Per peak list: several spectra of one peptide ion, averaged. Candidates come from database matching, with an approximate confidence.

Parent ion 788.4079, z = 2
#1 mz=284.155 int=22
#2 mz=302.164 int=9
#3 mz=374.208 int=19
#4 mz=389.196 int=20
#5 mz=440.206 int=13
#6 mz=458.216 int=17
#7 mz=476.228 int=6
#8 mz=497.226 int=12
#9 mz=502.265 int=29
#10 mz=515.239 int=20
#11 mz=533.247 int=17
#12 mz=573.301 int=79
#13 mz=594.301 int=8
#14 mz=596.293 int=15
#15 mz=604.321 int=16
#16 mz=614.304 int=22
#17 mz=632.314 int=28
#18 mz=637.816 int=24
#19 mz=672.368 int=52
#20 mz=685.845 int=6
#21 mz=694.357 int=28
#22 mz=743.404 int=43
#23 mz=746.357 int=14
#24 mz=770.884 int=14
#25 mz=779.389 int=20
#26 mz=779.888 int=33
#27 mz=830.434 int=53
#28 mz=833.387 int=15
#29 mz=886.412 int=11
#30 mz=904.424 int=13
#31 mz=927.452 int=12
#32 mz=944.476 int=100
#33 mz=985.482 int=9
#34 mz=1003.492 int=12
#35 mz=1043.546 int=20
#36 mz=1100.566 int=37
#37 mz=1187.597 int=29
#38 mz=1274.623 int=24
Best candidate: STISSGVNSAVAQQAR
Conf.: 99%
PTMs: none
Formula: C63H110N22O25
Calculated monoisotopic mass: 1574.8012 Da
Explained intensity: 94%
Backbone bonds with an ion: 12 of 15
Protein match: Peroxidase 42 (PER42, A5H453)
Location: 45-60
Taxon: Zea mays
Assignments:
#1 mz=284.155 int=22 b3-H2O
#2 mz=302.164 int=9 b3
#3 mz=374.208 int=19 y3
#4 mz=389.196 int=20 b4
#5 mz=440.206 int=13 none
#6 mz=458.216 int=17 b5-H2O
#7 mz=476.228 int=6 b5
#8 mz=497.226 int=12 none
#9 mz=502.265 int=29 y4
#10 mz=515.239 int=20 b6-H2O
#11 mz=533.247 int=17 b6
#12 mz=573.301 int=79 y5
#13 mz=594.301 int=8 y12++
#14 mz=596.293 int=15 none
#15 mz=604.321 int=16 a7
#16 mz=614.304 int=22 b7-H2O
#17 mz=632.314 int=28 b7
#18 mz=637.816 int=24 y13++
#19 mz=672.368 int=52 y6
#20 mz=685.845 int=6 y14-NH3++
#21 mz=694.357 int=28 y14++
#22 mz=743.404 int=43 y7
#23 mz=746.357 int=14 b8
#24 mz=770.884 int=14 none
#25 mz=779.389 int=20 prec-H2O++
#26 mz=779.888 int=33 prec-NH3++
#27 mz=830.434 int=53 y8
#28 mz=833.387 int=15 b9
#29 mz=886.412 int=11 b10-H2O
#30 mz=904.424 int=13 b10
#31 mz=927.452 int=12 y9-NH3
#32 mz=944.476 int=100 y9
#33 mz=985.482 int=9 b11-H2O
#34 mz=1003.492 int=12 b11
#35 mz=1043.546 int=20 y10
#36 mz=1100.566 int=37 y11
#37 mz=1187.597 int=29 y12
#38 mz=1274.623 int=24 y13

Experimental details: The biological material was derived from Zea mays. The method of fragmentation was CID.